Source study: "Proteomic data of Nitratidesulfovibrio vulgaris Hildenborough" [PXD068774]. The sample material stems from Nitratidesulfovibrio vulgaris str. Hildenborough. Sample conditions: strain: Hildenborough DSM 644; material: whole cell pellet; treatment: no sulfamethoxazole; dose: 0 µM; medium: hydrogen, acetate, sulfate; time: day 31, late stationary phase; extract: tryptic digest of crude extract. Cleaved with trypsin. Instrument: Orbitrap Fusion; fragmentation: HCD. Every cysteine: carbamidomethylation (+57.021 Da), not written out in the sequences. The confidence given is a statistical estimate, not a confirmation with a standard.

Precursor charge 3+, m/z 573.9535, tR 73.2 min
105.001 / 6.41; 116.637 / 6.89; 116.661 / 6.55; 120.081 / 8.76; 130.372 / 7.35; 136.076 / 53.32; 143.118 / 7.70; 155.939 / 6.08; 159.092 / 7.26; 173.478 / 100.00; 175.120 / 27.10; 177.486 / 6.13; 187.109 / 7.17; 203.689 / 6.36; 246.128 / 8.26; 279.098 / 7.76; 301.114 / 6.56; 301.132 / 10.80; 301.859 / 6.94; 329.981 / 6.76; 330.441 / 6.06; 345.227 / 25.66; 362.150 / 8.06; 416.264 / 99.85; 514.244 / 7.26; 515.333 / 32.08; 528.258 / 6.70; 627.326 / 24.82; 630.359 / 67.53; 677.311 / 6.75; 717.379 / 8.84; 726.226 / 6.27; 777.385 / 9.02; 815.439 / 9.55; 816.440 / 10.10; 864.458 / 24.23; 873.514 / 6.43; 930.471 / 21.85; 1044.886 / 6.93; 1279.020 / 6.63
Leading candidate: VNWNIYDGGADVAAVR, 0.99
Theoretical neutral mass: 1718.8376 Da; Error: +0.6 ppm; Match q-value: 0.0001; Source protein: Type I secretion outer membrane protein, TolC family (DVU_1013, Q72DB6); Location: 316-331; Protein's organism: Nitratidesulfovibrio vulgaris; Measured neutral mass: 1718.839 Da; Order not shown by the fragments: V1-N4, G8-A10, A14-V15
Fragment annotation: 175.120 = y1, 345.227 = y3, 416.264 = y4, 515.333 = y5, 630.359 = y6, 815.439 = y9, 930.471 = y10, 514.244 = b4, 627.326 = b5, 279.098 = internal YD, 301.114 = internal DGGA, 301.132 = internal NW, 528.258 = internal NWNI, 136.076 = immonium Y, 159.092 = immonium W, 816.440 = y9 iso1